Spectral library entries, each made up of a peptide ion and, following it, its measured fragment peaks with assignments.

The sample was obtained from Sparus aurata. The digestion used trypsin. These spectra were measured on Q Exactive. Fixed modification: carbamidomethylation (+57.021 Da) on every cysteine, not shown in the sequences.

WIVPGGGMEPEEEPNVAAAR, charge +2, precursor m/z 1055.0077
> 147.112 | 80
> 159.091 | 41 [immonium W]
> 168.065 | 53
> 169.096 | 32
> 174.160 | 40
> 175.118 | 52 [y1+]
> 185.091 | 35
> 186.075 | 38
> 196.455 | 44
> 204.086 | 68
> 212.102 | 73 [int PN]
> 227.101 | 76 [int EP]
> 227.112 | 39
> 249.159 | 51
> 255.148 | 75
> 269.123 | 97 [int PGGG]
> 272.161 | 48
> 272.175 | 495 [a2+]
> 274.092 | 33
> 277.154 | 43
> 282.889 | 40
> 282.903 | 49
> 300.170 | 434 [b2+]
> 324.166 | 109
> 326.170 | 40
> 366.137 | 36
> 380.155 | 103
> 382.211 | 40
> 388.228 | 76 [y4+]
> 399.238 | 62 [b3+]
> 400.164 | 89 [int PGGGM]
> 442.021 | 66
> 453.207 | 41
> 501.213 | 46
> 529.206 | 353 [int PGGGME]
> 591.789 | 41 [y11++]
> 603.331 | 52
> 605.335 | 32
> 628.275 | 56
> 698.394 | 285 [y7+]
> 785.837 | 49
> 827.434 | 129 [y8+]
> 831.891 | 45
> 846.884 | 73 [y17-H2O++]
> 855.888 | 796 [y17++]
> 861.464 | 32
> 905.421 | 156 [y18++]
> 907.824 | 33
> 915.450 | 59
> 956.475 | 110 [y9+]
> 1006.500 | 41
> 1013.384 | 48
> 1078.511 | 59
> 1182.572 | 999 [y11+]
> 1190.552 | 32
> 1207.559 | 34
> 1311.614 | 162 [y12+]
> 1394.581 | 33
> 1499.674 | 57 [y14+]
> 1557.697 | 40
> 1576.776 | 38
> 1613.718 | 90 [y16+]
> 1710.773 | 538 [y17+]
> 1809.826 | 40 [y18+]
Match probability: 0.99